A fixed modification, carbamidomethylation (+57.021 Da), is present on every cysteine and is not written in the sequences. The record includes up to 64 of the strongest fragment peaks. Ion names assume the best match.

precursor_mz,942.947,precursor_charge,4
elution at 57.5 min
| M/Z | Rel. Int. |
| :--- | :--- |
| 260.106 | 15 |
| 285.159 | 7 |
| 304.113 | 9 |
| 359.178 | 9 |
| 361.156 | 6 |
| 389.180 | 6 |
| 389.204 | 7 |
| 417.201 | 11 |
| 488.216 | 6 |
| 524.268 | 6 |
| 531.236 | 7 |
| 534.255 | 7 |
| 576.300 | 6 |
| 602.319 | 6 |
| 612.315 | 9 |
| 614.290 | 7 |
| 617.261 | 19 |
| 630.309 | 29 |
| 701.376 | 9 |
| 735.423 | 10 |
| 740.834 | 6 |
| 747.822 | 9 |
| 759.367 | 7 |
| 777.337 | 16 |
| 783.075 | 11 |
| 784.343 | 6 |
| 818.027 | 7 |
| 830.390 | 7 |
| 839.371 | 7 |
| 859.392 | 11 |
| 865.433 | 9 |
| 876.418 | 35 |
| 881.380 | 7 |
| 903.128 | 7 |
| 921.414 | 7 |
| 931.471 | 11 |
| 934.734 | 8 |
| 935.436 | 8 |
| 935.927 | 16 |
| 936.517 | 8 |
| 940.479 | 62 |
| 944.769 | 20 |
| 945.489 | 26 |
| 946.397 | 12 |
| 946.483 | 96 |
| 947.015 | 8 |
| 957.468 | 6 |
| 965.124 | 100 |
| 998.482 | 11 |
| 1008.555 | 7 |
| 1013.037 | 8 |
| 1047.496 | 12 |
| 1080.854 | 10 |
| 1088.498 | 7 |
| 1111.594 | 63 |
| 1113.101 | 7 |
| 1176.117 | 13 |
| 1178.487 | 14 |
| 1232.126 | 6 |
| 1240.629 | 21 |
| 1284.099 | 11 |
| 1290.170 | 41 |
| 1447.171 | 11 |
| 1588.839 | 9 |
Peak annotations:
- y8, 931.471
- y22++, 1284.099
- y26++, 1447.171
- y26+++, 965.124
- b3, 304.113
- b4, 417.201
- b5, 531.236
- b6, 630.309
- b7, 777.337
- b8, 876.418
- b8-NH3, 859.392
- a4, 389.204
- internal NVM[+15.9949], 361.156
Interpretation: SSEINVM[+15.9949]VPGATPDGDWVEHALPQQYNHVFTEGK
Probability: 0.60
Other candidates: none of these, 0.40

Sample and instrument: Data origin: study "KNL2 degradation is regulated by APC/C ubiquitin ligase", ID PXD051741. The sample was prepared from Arabidopsis thaliana. Conditions of this sample: extract: IgG bead affinity purification, in-gel tryptic digest. Digestion enzyme: trypsin. The peptides were measured on maXis.